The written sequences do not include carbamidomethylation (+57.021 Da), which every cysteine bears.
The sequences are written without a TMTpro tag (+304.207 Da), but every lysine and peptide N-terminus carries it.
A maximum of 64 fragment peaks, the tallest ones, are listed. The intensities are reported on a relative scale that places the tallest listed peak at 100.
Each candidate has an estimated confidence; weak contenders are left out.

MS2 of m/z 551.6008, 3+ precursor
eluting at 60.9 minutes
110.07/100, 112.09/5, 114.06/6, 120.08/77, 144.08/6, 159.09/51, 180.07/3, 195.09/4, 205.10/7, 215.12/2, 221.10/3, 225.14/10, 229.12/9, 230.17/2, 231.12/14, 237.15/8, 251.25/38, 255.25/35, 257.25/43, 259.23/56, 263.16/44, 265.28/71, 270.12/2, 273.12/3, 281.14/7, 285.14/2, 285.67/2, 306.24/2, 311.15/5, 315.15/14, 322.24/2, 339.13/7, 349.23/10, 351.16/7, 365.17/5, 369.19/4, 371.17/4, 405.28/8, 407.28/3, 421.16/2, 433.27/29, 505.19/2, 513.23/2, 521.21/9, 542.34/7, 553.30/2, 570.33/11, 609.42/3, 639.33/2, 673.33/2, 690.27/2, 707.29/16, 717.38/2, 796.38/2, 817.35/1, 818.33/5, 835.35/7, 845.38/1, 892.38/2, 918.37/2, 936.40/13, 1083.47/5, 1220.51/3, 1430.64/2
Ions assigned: 521.21 [y4], 707.29 [y5], 835.35 [y6], 936.40 [y7], 1083.47 [y8], 1220.51 [y9], 433.27 [b1], 570.33 [b2], 285.67 [b2^2], 273.12 [y2-NH3], 690.27 [y5-NH3], 818.33 [y6-NH3], 553.30 [b2-NH3], 673.33 [b8-H2O^2], 405.28 [a1], 542.34 [a2], 315.15 [internal QW], 110.07 [imm(H)], 112.09 [imm(R-NH3)], 120.08 [imm(F)], 159.09 [imm(W)]
Best match: QHFTQWCADR
Confidence: firm
Calculated monoisotopic mass: 1651.7850 Da | Precursor mass error: -2.7 ppm | Explained intensity: 46% | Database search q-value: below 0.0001 | Neutral mass: 1651.781 Da

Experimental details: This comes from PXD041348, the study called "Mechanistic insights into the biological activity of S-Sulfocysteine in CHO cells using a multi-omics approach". The sample analysed here came from Cricetulus griseus. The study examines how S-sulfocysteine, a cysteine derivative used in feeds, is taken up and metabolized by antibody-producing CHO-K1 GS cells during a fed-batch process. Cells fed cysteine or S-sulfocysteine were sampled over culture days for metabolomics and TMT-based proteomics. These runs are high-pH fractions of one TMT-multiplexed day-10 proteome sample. Sample details: run type: fraction series; strain: CHO-K1 GS; material: cells; extract: tryptic peptides, high pH reversed-phase fraction; fraction: fraction 3. The proteins underwent trypsin digestion. Acquisition was done on timsTOF Pro.